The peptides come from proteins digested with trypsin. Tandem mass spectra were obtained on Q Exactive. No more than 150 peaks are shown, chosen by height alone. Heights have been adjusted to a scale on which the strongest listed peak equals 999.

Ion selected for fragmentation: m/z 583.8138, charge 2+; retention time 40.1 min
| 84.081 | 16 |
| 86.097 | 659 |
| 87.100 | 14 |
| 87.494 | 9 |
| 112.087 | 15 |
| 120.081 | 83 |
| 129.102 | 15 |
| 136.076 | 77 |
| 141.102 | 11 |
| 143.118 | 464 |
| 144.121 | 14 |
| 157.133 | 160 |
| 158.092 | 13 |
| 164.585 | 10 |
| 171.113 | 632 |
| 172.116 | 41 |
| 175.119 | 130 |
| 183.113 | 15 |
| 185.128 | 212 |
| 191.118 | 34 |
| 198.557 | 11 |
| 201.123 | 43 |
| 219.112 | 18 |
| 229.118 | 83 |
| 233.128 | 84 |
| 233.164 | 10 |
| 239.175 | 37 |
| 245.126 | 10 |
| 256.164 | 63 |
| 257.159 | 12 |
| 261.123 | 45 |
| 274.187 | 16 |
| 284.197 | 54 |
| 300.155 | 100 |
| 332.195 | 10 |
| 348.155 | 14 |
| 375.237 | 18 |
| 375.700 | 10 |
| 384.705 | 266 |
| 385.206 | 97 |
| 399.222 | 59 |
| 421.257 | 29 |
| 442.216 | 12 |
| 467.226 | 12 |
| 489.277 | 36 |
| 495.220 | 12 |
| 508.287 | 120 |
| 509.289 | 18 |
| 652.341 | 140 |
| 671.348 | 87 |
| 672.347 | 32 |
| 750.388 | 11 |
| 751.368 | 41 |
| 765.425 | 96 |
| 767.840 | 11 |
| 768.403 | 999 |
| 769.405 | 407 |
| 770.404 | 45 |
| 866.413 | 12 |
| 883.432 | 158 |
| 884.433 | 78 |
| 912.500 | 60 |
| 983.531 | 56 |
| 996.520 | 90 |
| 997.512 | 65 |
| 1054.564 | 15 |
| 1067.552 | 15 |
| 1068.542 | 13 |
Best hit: VALDPYSFVR
Reliability: 0.99
Molecular formula: C55H83N13O15 | Monoisotopic mass: 1165.6132 Da | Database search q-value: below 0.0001 | Stretches of unproven order: none
Peak labels:
768.403 y6
86.097 imm. L/I
171.113 b2
143.118 a2
769.405 y6 iso1
384.705 y6++
185.128 AL internal
157.133 AL-CO internal
883.432 y7
175.119 y1
508.287 y4
300.155 ALD internal
385.206 y6++ iso1
996.520 y8
671.348 y5
233.128 PY-CO internal
229.118 LD internal
120.081 imm. F
884.433 y7 iso1
136.076 imm. Y
399.222 b4
284.197 b3
770.404 y6 iso2
261.123 PY internal
201.123 LD-CO internal
172.116 b2 iso1
672.347 y5 iso1
421.257 y3
509.289 y4 iso1
274.187 y2
112.087 imm. R-NH3
1067.552 y9
144.121 a2 iso1
87.100 imm. L/I iso1
348.155 PYS internal
158.092 y1-NH3
442.216 y7++
495.220 PYSF internal
257.159 y2-NH3
750.388 y6-H2O
375.700 y6-H2O++